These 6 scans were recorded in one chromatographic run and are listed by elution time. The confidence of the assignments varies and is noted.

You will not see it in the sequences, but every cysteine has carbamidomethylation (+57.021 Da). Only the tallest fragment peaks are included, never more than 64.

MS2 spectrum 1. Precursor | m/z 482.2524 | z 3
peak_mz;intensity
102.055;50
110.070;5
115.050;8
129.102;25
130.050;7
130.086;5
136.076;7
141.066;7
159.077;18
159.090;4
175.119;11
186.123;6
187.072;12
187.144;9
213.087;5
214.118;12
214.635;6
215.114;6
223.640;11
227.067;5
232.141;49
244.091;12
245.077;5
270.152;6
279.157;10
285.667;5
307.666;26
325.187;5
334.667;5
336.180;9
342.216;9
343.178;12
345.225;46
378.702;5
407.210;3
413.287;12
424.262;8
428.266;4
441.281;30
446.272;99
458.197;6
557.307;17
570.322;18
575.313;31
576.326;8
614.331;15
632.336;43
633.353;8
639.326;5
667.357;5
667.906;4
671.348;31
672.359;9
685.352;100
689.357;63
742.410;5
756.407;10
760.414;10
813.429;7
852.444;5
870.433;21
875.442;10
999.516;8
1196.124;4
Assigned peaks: 175.119: y(1), 232.141: y(2), 345.225: y(3), 446.272: y(4), 223.640: y(4)^2+, 575.313: y(5), 632.336: y(6), 689.357: y(7), 342.216: b(3), 441.281: b(4), 570.322: b(5), 285.667: b(5)^2+, 685.352: b(6), 343.178: b(6)^2+, 378.702: b(7)^2+, 407.210: b(8)^2+, 870.433: b(9), 215.114: y(2)-NH3, 428.266: y(4)-H2O, 214.635: y(4)-H2O^2+, 557.307: y(5)-H2O, 279.157: y(5)-H2O^2+, 614.331: y(6)-H2O, 307.666: y(6)-H2O^2+, 671.348: y(7)-H2O, 336.180: y(7)-H2O^2+, 325.187: b(3)-NH3, 424.262: b(4)-NH3, 334.667: b(6)-NH3^2+, 413.287: a(4), 115.050: internal GG, 159.077: internal DA-CO, 186.123: internal VN-CO, 187.072: internal DA, 214.118: internal VN, 227.067: internal ED-H2O, 244.091: internal DAG, 245.077: internal ED, 102.055: imm. E
Possible peptides: {"KVNVEDAGGETLGR": "99%"}
Chemical formula: C59H101N19O23; Calculated mass: 1443.7318 Da; Share of listed intensity explained: 82%; Neutral mass: 1443.735 Da

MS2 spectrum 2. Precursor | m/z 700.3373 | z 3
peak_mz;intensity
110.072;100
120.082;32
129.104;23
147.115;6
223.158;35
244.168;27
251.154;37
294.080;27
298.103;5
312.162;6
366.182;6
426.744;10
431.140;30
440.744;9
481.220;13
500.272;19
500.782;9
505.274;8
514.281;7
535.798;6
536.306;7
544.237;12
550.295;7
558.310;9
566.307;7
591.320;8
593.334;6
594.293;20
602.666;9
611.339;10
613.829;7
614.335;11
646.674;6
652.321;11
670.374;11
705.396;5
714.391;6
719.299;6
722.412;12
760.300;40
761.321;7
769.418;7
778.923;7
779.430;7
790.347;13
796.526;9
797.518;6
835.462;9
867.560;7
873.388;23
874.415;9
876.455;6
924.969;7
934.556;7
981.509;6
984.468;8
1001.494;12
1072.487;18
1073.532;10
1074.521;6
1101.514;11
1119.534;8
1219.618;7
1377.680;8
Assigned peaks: 294.080: y(2), 431.140: y(3), 760.300: y(6), 873.388: y(7), 1072.487: y(9), 251.154: b(2), 366.182: b(3), 594.293: b(5), 223.158: a(2), 298.103: internal HC, 110.072: imm. H, 120.082: imm. F
Possible peptides: {"HLDDLKGTFAQLSELHCD": "90%"}
Chemical formula: C90H139N25O31S; Calculated mass: 2097.9790 Da; Share of listed intensity explained: 44%; Neutral mass: 2097.990 Da

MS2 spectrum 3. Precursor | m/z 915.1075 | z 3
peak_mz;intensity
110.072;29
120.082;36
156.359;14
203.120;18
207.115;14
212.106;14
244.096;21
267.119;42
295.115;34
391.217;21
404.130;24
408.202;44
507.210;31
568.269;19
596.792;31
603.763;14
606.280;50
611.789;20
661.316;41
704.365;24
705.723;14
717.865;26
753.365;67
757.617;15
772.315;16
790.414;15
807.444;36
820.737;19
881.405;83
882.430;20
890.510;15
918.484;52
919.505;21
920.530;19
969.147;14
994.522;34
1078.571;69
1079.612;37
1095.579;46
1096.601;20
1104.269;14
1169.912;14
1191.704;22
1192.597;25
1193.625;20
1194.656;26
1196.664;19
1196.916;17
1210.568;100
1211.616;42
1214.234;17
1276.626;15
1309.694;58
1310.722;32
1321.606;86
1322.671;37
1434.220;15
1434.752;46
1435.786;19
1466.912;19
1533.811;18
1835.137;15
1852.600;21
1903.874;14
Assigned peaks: 507.210: y(4), 606.280: y(5), 881.405: y(7), 1210.568: y(10), 391.217: b(3), 918.484: b(8), 568.269: b(10)^2+, 596.792: b(11)^2+, 1321.606: b(12), 661.316: b(12)^2+, 207.115: a(2), 244.096: internal GGE, 404.130: internal CGGE, 120.082: imm. F
Possible peptides: {"AYRPSETLCGGELVDTLQFVCGDR": "60%"}
Neutral mass: 2742.301 Da

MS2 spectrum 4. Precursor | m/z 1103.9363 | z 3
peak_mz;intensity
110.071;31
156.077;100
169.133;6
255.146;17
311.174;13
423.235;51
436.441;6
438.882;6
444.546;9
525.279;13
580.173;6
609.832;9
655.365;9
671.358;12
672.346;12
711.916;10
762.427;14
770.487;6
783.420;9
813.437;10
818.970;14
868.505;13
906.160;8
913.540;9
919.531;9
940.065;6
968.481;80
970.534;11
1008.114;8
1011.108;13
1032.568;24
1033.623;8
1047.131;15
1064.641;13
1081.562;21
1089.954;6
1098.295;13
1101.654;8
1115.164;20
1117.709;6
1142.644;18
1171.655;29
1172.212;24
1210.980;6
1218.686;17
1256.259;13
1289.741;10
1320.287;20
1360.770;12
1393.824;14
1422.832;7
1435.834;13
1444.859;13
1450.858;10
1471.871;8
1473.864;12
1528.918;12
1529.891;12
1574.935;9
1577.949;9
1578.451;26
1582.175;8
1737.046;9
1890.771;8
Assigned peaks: 156.077: y(1), 255.146: y(2), 423.235: y(4), 671.358: y(6), 968.481: y(9), 1081.562: y(10), 1032.568: y(28)^3+, 672.346: b(6), 1171.655: b(21)^2+, 311.174: internal PVN, 110.071: imm. H
Possible peptides: {"VDPVNFKLLSHCLLVTLAAHLPAEFTPAVH": "60%"}
Neutral mass: 3308.787 Da

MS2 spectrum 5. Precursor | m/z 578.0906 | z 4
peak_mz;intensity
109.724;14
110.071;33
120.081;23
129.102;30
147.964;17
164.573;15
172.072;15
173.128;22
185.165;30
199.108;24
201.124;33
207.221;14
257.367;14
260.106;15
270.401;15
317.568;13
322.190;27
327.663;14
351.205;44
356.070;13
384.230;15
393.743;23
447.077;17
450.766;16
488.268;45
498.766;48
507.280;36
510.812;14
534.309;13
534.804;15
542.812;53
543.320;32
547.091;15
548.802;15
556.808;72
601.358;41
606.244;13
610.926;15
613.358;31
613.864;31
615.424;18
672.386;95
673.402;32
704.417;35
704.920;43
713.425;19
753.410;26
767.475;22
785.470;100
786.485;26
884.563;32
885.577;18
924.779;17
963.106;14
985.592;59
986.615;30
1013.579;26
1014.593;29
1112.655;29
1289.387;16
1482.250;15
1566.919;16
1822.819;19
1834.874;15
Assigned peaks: 351.205: y(3), 488.268: y(4), 601.358: y(5), 201.124: y(5)^3+, 672.386: y(6), 785.470: y(7), 985.592: y(9), 507.280: b(9)^2+, 556.808: b(10)^2+, 613.358: b(11)^2+, 713.425: b(13)^2+, 129.102: y(1)-H2O, 534.309: y(10)-NH3^2+, 498.766: b(9)-NH3^2+, 704.417: b(13)-H2O^2+, 199.108: a(2), 322.190: internal AIH, 384.230: internal LGNV, 110.071: imm. H, 120.081: imm. F, 613.864: b(11)^2+ iso1, 704.920: b(13)-H2O^2+ iso1
Possible peptides: {"PENFKLLGNVLVTVLAIHFGK": "90%"}
Chemical formula: C110H177N27O27; Calculated mass: 2308.3307 Da; Share of listed intensity explained: 52%; Neutral mass: 2308.333 Da

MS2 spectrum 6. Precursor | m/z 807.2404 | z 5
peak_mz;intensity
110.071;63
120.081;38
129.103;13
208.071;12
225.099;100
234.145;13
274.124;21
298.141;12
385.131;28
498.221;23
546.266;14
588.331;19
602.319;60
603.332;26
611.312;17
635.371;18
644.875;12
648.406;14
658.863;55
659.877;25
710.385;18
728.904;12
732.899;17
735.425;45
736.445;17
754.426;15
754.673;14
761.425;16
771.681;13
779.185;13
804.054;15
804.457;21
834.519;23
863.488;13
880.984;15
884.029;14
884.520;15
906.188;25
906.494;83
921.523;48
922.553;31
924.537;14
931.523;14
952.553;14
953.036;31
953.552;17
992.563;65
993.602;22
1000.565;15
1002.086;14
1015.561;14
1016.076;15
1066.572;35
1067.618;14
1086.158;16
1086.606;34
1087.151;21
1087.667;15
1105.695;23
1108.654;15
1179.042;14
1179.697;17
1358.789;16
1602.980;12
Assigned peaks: 234.145: y(2), 735.425: y(7), 921.523: y(9), 992.563: y(10), 225.099: b(2), 385.131: b(3), 1066.572: b(10), 602.319: b(11)^2+, 658.863: b(12)^2+, 710.385: b(20)^3+, 129.103: y(1)-H2O, 906.494: b(8)-H2O, 274.124: internal CL, 298.141: internal PAE, 110.071: imm. H, 120.081: imm. F
Possible peptides: {"SHCLLVTLAAHLPAEFTPAVHASLDKFLASVSTVLTSK": "90%"}
Chemical formula: C183H295N47O53S; Calculated mass: 4031.1554 Da; Share of listed intensity explained: 46%; Protein match: Hemoglobin subunit alpha (HBA1, P69905); Neutral mass: 4031.166 Da

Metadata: Species: Homo sapiens. The method of fragmentation was HCD.